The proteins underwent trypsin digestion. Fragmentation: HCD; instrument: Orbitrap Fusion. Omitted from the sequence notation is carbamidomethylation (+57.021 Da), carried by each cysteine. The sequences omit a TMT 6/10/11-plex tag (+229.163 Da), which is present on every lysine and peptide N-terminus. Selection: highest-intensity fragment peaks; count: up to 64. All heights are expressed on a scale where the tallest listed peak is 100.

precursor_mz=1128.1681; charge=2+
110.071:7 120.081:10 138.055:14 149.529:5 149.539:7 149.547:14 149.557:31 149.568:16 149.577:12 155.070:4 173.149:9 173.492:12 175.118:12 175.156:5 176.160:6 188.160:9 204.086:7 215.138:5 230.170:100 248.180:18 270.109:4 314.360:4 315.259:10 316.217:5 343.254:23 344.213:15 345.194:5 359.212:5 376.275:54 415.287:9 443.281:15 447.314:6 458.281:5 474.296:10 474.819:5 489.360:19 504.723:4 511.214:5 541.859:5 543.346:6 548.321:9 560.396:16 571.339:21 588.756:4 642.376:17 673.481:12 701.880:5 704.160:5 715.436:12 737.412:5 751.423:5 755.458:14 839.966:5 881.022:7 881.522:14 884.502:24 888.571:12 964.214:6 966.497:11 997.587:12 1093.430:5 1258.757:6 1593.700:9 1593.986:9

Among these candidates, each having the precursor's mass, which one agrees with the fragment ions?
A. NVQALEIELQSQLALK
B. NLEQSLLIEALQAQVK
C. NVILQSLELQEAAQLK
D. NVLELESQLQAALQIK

The answer is A, NVQALEIELQSQLALK. How many b and y ions does each candidate match? 13 for A, 2 for B, 4 for C and 4 for D.

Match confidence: secure, 99%
Explained peaks: y1 = 376.275, y2 = 489.360, y3 = 560.396, y4 = 673.481, y6 = 888.571, y9 = 1258.757, b1 = 344.213, b2 = 443.281, b3 = 571.339, b4 = 642.376, b5 = 755.458, b6 = 884.502, b7 = 997.587, a1 = 316.217, a2 = 415.287, a3 = 543.346, cleaved tag = 230.170